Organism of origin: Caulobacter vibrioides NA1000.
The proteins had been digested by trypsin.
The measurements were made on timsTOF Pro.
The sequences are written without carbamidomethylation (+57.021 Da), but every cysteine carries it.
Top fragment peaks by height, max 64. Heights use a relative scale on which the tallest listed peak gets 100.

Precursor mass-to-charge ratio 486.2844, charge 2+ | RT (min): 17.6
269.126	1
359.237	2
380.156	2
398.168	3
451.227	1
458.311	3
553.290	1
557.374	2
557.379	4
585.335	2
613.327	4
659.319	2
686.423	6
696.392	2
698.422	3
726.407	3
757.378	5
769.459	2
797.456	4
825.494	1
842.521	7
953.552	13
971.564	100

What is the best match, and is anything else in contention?
EREVVIAR
Confidence: 99%

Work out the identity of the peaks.
269.126  b2-NH3
359.237  y3
398.168  b3-NH3
458.311  y4
557.379  y5
585.335  a5
613.327  b5
686.423  y6
698.422  a6
726.407  b6
769.459  a7
797.456  b7
825.494  y7-NH3
842.521  y7
971.564  precursor

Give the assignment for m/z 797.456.
The signal at m/z 797.456 is annotated b7: the first 7 residues (EREVVIA), charge 1+.

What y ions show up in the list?
y3, y4, y5, y6 and y7.